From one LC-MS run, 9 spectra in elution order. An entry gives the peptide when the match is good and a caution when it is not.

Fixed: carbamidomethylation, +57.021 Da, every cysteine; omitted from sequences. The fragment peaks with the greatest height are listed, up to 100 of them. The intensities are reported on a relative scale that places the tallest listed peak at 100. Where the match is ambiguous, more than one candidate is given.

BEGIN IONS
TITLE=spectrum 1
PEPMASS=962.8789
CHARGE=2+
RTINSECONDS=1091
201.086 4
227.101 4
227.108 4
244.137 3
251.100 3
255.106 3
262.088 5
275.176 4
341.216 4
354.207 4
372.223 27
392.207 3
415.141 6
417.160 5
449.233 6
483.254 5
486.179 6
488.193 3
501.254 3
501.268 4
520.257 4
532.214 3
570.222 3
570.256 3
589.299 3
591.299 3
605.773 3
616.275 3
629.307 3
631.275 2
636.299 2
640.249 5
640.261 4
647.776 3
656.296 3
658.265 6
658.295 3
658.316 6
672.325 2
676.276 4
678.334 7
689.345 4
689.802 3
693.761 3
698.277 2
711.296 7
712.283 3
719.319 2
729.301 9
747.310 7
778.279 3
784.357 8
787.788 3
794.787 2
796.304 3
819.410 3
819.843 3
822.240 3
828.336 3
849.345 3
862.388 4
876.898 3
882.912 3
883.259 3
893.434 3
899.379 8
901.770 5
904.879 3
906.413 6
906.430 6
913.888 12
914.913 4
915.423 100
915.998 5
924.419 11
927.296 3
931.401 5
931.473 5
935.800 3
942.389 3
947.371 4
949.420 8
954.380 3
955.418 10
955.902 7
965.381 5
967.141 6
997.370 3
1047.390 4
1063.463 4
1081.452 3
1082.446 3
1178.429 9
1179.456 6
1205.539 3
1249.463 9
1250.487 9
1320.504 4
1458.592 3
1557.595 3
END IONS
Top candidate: TAEDSTAAMSS(ph)DSAAGSSAK
Confidence in the match: 0.75
Other possibilities: TAEDSTAAMS(ph)SDSAAGSSAK (prob. 0.15)
Same sequence; the site is what is uncertain.
Organism: Homo sapiens
Ions assigned for the first candidate:
392.207 → y4
417.160 → b4
449.233 → y5
486.179 → b5-H2O
591.299 → y7
658.265 → b7-H2O
676.276 → b7
678.334 → y8
719.319 → a8
729.301 → b8-H2O
747.310 → b8
862.388 → y10-H3PO4
913.888 → precursor-H3PO4++
947.371 → b10-H2O
949.420 → y11-H3PO4
965.381 → b10
1047.390 → y11
1178.429 → y12
1249.463 → y13
1320.504 → y14

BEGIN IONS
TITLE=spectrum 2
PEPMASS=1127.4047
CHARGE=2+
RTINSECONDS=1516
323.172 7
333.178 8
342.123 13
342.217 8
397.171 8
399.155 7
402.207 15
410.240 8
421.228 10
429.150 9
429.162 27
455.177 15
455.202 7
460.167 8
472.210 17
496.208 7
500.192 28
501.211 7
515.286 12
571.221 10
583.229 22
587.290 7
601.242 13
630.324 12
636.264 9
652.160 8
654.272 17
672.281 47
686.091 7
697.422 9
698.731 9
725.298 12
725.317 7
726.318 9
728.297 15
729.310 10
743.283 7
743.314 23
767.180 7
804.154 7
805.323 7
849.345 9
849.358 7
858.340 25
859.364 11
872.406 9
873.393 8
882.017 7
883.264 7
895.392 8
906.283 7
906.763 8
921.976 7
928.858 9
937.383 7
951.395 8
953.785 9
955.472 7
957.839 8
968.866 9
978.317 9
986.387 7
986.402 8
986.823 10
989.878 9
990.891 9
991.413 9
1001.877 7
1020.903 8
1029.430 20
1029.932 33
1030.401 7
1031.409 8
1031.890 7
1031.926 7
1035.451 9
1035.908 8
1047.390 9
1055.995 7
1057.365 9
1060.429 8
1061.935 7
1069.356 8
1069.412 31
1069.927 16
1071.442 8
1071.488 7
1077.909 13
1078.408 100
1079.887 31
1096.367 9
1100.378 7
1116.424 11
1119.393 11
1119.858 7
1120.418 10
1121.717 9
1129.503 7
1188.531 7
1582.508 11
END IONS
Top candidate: SPDEATAADQES(ph)EDDLSAS(ph)R
Confidence in the match: 0.60
Other possibilities: SPDEATAADQES(ph)EDDLS(ph)ASR (prob. 0.40)
Same sequence; the site is what is uncertain.
Organism: Homo sapiens
Ions assigned for the first candidate:
342.123 → y2
402.207 → y4-H3PO4
429.162 → b4
500.192 → b5
515.286 → y5-H3PO4
583.229 → b6-H2O
601.242 → b6
630.324 → y6-H3PO4
654.272 → b7-H2O
672.281 → b7
698.731 → y11++
725.317 → b8-H2O
728.297 → y6
743.314 → b8
858.340 → b9
928.858 → y17-H3PO4++
986.387 → y18-H3PO4++
986.402 → b10
1078.408 → precursor-H3PO4++
1582.508 → y13

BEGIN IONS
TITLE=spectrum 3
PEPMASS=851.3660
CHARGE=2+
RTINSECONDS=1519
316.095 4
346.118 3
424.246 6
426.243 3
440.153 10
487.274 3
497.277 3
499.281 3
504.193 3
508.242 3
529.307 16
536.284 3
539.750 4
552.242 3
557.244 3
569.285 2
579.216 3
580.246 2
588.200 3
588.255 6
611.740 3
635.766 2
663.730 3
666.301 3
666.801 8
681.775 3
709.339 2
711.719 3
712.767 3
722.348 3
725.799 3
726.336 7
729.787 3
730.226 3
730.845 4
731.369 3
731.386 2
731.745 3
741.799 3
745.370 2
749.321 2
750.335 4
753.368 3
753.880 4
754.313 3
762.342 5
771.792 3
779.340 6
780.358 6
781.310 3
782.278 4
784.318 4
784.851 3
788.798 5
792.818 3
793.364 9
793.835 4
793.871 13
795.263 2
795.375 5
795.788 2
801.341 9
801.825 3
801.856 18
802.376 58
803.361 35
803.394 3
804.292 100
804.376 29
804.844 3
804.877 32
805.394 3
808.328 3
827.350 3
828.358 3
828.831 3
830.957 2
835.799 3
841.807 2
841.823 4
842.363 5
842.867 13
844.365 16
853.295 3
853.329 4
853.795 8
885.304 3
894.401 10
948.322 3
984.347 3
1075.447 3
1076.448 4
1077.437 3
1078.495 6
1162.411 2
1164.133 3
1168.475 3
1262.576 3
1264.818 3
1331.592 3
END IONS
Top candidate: SGKS(ph)PSPSPTS(ph)PGSLR
Confidence in the match: 0.80
Other possibilities: SGKS(ph)PSPSPT(ph)SPGSLR (prob. 0.05)
Same sequence; the site is what is uncertain.
Organism: Homo sapiens
Ions assigned for the first candidate:
440.153 → b4
529.307 → y5
539.750 → y10++
666.301 → y13-H3PO4++
779.340 → y14++
802.376 → precursor-H3PO4++
808.328 → b8
842.363 → precursor-H2O++
842.867 → precursor-NH3++
894.401 → y8
1075.447 → b11-H3PO4
1076.448 → b11-H3PO4 iso1
1078.495 → y10
1262.576 → y12
1331.592 → y13-H3PO4

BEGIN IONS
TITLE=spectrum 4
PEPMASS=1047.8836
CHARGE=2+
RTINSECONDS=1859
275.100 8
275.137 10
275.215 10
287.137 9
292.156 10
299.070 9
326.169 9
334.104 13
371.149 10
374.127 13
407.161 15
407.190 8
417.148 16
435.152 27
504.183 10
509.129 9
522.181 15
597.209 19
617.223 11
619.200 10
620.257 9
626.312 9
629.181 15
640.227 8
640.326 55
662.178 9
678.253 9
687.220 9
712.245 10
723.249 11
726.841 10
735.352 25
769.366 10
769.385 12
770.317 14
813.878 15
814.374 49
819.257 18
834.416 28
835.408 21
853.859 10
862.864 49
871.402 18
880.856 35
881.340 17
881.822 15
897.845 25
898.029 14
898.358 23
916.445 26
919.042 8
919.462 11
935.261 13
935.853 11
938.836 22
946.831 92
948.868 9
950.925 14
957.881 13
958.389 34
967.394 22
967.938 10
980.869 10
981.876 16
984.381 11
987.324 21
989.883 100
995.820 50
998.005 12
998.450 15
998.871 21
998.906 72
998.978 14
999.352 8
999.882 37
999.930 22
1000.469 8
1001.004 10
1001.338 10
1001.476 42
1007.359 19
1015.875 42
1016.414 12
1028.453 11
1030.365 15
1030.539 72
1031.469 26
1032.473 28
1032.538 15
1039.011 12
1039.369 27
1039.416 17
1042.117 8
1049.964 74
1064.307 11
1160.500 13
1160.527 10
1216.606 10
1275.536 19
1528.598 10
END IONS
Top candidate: M(ox)ADTSS(ph)MDEDFESDYKK
Confidence in the match: 0.70
Other possibilities: M(ox)ADTS(ph)SMDEDFESDYKK (prob. 0.25)
Same sequence; the site is what is uncertain.
Organism: Homo sapiens
Ions assigned for the first candidate:
334.104 → b3
417.148 → b4-H2O
435.152 → b4
504.183 → b5-H2O
522.181 → b5
640.326 → y5
769.366 → y6
881.340 → y14++
916.445 → y7
935.261 → b8
938.836 → y15++
998.906 → precursor-H3PO4++
1015.875 → precursor-CH4SO++
1031.469 → y8
1032.473 → y8 iso1
1039.369 → precursor-NH3++
1064.307 → b9
1160.500 → y9
1275.536 → y10

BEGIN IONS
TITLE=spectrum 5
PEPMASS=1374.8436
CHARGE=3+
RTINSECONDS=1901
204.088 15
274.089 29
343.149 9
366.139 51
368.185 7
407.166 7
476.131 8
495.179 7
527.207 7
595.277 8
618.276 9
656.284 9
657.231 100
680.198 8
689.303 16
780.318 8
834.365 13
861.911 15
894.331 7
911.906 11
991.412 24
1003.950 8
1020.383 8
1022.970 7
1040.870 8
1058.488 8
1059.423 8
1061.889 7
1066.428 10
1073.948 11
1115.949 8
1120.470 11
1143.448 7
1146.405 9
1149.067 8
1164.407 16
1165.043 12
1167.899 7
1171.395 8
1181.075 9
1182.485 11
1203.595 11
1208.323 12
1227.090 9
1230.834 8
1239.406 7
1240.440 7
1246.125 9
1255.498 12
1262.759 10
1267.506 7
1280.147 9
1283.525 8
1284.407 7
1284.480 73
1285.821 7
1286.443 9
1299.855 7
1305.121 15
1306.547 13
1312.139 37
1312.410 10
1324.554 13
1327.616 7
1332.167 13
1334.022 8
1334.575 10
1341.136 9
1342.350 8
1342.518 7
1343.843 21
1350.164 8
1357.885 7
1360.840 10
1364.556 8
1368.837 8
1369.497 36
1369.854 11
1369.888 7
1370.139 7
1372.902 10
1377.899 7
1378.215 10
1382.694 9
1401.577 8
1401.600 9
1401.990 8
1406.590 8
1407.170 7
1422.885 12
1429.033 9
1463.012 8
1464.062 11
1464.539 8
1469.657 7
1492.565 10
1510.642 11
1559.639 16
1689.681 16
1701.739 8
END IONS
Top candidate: TSPGTSSAYTSDS(ph)PGSYHNEEDEEEDGGEEGMDEQYR
Confidence in the match: 0.25
Other possibilities: TSPGTSSAYTSDSPGSY(ph)HNEEDEEEDGGEEGMDEQYR (prob. 0.10); TSPGTSSAYTS(ph)DSPGSYHNEEDEEEDGGEEGMDEQYR (prob. 0.05); TSPGTSSAY(ph)TSDSPGSYHNEEDEEEDGGEEGMDEQYR (prob. 0.05); other (prob. 0.55)
Same sequence; the site is what is uncertain.
Ions assigned for the first candidate:
595.277 → y4
618.276 → b7
689.303 → b8
834.365 → b9-H2O
1240.440 → b23++
1312.139 → y35+++
1341.136 → y36+++
1368.837 → precursor-H2O+++
1369.497 → b25++

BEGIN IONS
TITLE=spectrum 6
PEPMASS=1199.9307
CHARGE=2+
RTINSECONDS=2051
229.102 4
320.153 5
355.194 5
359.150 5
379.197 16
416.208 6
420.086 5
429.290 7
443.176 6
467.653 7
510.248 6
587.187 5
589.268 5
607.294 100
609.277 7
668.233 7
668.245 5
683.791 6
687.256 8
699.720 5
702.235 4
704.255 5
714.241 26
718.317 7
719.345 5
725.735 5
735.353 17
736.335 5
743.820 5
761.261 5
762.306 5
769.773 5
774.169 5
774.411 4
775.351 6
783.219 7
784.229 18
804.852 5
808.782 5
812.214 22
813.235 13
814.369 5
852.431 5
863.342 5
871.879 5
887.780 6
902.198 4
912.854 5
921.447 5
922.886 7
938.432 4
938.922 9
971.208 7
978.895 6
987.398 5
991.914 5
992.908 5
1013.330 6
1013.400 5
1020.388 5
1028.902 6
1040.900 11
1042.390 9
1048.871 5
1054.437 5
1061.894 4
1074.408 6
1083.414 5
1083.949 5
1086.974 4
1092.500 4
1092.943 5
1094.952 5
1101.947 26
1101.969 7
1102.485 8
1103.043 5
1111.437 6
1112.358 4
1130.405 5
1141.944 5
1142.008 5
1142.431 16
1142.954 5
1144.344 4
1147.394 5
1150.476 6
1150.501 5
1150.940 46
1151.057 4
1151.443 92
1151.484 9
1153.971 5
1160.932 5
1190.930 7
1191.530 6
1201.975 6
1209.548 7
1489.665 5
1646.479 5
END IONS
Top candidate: YGGDS(ph)DHPS(ph)DGETSVQPMMTK
Confidence in the match: 0.75
Other possibilities: YGGDS(ph)DHPSDGET(ph)SVQPMMTK (prob. 0.10); other (prob. 0.15)
Same sequence; the site is what is uncertain.
Organism: Homo sapiens
Ions assigned for the first candidate:
379.197 → y3
416.208 → internal TSVQ
420.086 → internal S(ph)DH
510.248 → y4
589.268 → y5-H2O
607.294 → y5
714.241 → b7-H3PO4
718.317 → y6-NH3
735.353 → y6
783.219 → b14++
784.229 → a7
812.214 → b7
887.780 → b16-H2O++
921.447 → y8
1040.900 → y19-H3PO4++
1150.940 → precursor-H3PO4++
1151.443 → precursor-H3PO4++ iso1
1190.930 → precursor-H2O++
1191.530 → y11-NH3
1489.665 → y14-H3PO4
1646.479 → b15-H2O

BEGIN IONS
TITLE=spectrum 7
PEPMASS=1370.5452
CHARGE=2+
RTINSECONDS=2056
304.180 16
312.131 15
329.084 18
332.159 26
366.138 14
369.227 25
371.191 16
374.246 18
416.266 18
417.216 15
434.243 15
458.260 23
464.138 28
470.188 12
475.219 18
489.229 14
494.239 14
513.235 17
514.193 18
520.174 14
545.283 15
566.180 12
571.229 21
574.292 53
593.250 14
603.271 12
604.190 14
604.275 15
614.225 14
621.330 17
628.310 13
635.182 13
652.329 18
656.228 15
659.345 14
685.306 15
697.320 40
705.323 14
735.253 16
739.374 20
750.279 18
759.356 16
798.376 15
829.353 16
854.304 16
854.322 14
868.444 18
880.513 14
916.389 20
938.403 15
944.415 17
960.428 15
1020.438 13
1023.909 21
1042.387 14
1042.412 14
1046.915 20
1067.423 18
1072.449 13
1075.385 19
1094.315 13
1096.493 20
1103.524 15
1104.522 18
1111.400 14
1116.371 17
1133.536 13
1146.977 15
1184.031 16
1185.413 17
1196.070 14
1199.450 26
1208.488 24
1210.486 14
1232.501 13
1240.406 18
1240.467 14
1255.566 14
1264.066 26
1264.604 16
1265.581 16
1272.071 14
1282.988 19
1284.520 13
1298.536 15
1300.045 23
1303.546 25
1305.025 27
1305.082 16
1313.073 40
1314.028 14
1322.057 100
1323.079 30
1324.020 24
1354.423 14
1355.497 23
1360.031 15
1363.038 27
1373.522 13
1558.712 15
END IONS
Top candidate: S(ph)KETSSPGTDDVFTPAPSDS(ph)PSSQR
Confidence in the match: 0.35
Other possibilities: S(ph)KETSSPGTDDVFT(ph)PAPSDSPSSQR (prob. 0.05); S(ph)KETSSPGTDDVFTPAPS(ph)DSPSSQR (prob. 0.05); other (prob. 0.55)
Same sequence; the site is what is uncertain.
Ions assigned for the first candidate:
574.292 → y5
854.322 → b8
1075.385 → b20-NH3++
1185.413 → b11
1208.488 → y11

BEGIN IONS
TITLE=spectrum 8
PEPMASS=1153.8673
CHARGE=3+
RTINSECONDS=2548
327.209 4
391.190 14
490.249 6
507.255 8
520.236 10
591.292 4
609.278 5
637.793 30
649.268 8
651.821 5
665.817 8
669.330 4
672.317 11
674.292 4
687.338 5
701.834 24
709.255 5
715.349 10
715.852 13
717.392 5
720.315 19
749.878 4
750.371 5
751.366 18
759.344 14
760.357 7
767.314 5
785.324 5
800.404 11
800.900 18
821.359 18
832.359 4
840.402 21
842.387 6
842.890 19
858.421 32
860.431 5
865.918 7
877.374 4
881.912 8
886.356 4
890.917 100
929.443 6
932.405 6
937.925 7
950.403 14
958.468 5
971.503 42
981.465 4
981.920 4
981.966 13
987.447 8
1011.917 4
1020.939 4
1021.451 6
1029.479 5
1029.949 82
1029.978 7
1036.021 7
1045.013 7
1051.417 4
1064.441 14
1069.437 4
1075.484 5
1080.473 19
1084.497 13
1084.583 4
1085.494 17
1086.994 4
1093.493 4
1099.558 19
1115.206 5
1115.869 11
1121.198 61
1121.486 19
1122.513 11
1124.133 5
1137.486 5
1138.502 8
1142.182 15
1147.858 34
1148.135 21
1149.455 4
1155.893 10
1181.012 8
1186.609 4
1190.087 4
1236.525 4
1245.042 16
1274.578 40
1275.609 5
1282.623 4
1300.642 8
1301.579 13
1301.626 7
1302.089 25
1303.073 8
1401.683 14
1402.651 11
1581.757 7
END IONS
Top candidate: APVSSTESVIQSNTPT(ph)PPPSQPLNETAEEESR
Confidence in the match: 0.95
Organism: Homo sapiens
Ions assigned:
391.190 → y3
507.255 → internal PPPSQ
520.236 → y4
637.793 → y11++
649.268 → y5
672.317 → b7
701.834 → y12++
720.315 → y6
759.344 → b8
821.359 → y7
840.402 → b9-H2O
842.387 → y15++
858.421 → b9
881.912 → y16-H2O++
890.917 → y16++
932.405 → y8-H2O
950.403 → y8
971.503 → b10
1020.939 → y18-H2O++
1021.451 → y18-NH3++
1029.949 → y18++
1064.441 → y9
1080.473 → y19++
1099.558 → b11
1121.198 → precursor-H3PO4+++
1137.486 → y20++
1147.858 → precursor-H2O+++
1181.012 → y21++
1186.609 → b12
1236.525 → y22-NH3++
1245.042 → y22++
1274.578 → y11
1282.623 → b13-H2O
1300.642 → b13
1301.579 → y23++
1302.089 → y23++ iso1
1401.683 → b14
1402.651 → y12
1581.757 → b16-H3PO4

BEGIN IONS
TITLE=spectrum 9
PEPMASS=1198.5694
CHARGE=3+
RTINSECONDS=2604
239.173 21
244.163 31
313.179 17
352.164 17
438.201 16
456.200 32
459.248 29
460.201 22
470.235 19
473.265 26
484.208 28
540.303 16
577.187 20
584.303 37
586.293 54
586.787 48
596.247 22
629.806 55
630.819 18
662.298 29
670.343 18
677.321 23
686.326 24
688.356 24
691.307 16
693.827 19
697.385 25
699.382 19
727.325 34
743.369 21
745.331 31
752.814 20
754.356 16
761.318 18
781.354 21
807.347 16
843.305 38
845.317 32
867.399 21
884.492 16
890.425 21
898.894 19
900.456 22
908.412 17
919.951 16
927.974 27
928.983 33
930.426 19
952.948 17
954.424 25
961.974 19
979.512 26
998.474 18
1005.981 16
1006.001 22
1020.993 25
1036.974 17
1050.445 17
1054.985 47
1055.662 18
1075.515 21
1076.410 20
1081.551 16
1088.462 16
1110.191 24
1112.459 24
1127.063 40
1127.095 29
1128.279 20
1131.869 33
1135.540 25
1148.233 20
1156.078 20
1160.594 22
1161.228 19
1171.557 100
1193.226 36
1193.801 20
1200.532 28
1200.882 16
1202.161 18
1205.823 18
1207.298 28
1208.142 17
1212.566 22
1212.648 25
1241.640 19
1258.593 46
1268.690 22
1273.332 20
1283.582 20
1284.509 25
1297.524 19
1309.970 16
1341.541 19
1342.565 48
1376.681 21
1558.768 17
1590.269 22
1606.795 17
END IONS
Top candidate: S(ph)TPSTSTTPTATQPTSLGQLAVQSPGQSNQTTNPK
Confidence in the match: 0.40
Other possibilities: STPSTSTT(ph)PTATQPTSLGQLAVQSPGQSNQTTNPK (prob. 0.20); ST(ph)PSTSTTPTATQPTSLGQLAVQSPGQSNQTTNPK (prob. 0.05); STPS(ph)TSTTPTATQPTSLGQLAVQSPGQSNQTTNPK (prob. 0.05); other (prob. 0.30)
Same sequence; the site is what is uncertain.
Ions assigned for the first candidate:
244.163 → y2
456.200 → b5-H3PO4
459.248 → y4
484.208 → internal PGQSN
584.303 → internal PTSLGQ
586.293 → y11++
629.806 → y12++
670.343 → y6-H2O
688.356 → y6
693.827 → y13++
743.369 → y14++
745.331 → b8-H3PO4
843.305 → b8
927.974 → y18++
1112.459 → b11
1127.063 → y22++
1171.557 → y11
1241.640 → y24++
1258.593 → y12
1341.541 → b13

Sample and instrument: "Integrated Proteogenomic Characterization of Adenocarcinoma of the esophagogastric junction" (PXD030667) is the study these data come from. Derived from Homo sapiens. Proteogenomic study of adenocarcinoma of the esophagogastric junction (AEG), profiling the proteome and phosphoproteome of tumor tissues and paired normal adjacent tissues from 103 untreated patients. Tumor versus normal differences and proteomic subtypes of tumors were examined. The protein sample was treated with trypsin for digestion. Acquisition instrument: autoflex.